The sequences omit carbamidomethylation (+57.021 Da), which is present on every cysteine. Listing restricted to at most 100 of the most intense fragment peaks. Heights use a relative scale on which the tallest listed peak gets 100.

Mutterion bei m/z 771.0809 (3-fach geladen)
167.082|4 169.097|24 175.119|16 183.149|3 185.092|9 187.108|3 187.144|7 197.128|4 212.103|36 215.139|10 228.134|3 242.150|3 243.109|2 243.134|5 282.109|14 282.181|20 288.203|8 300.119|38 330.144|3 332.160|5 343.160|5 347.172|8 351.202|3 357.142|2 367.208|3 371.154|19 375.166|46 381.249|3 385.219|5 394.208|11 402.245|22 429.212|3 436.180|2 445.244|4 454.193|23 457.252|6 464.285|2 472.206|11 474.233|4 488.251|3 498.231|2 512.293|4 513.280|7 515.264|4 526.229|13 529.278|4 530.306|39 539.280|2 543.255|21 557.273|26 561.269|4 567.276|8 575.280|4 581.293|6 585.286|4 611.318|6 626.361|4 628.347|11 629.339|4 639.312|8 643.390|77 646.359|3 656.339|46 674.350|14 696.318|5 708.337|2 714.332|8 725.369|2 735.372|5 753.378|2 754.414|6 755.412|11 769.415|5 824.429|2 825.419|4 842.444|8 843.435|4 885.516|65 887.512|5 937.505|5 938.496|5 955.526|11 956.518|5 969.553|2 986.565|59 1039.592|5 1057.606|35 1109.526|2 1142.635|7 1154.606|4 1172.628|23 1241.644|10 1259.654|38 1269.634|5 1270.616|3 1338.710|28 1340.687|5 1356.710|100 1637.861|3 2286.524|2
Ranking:
1) VSLPNYPAIPSDATLEIQNLR, 99%
Mods: none
Calculated mass: 2310.2220 Da
Intensity explained: 79%
Backbone bonds with an ion: 14 of 20
Protein match: Aggrecan core protein (Acan, Q61282)
Residues: 104-124
Measured neutral mass: 2310.221 Da
What each peak is:
ion	m/z
y1	175.119
y2	288.203
y3	402.245
y4	530.306
y5	643.390
y7	885.516
y8	986.565
y9	1057.606
y10	1172.628
y11	1259.654
y12	1356.710
b2	187.108
b6	674.350
b8	842.444
b9	955.526
y3-NH3	385.219
y4-H2O	512.293
y4-NH3	513.280
y5-NH3	626.361
y6-H2O	754.414
y6-NH3	755.412
y9-H2O	1039.592
y10-H2O	1154.606
y11-H2O	1241.644
y12-H2O	1338.710
b2-H2O	169.097
b3-H2O	282.181
b6-H2O	656.339
b8-H2O	824.429
b8-NH3	825.419
b9-H2O	937.505
b9-NH3	938.496
a6	646.359
int. PS-H2O	167.082
int. PS	185.092
int. TL-CO	187.144
int. TL-H2O	197.128
int. PN	212.103
int. TL	215.139
int. NL	228.134
int. IQ	242.150
int. QN	243.109
int. LE	243.134
int. PSD-H2O	282.109
int. PSD	300.119
int. YPA	332.160
int. PSDA	371.154
int. PNY	375.166
int. YPAI	445.244
int. PSDAT	472.206
int. LPNY	488.251
int. PNYPA	543.255
int. PAIPSD	581.293
int. PSDATL	585.286

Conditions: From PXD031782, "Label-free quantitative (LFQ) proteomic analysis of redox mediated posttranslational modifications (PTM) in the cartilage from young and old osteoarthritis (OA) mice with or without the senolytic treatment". The sample was taken from Mus musculus. Sample details: strain: C57BL/6; material: knee joint cartilage; health: osteoarthritis (anterior cruciate ligament transection). Proteins were cut into peptides with trypsin. Acquired on Q Exactive HF.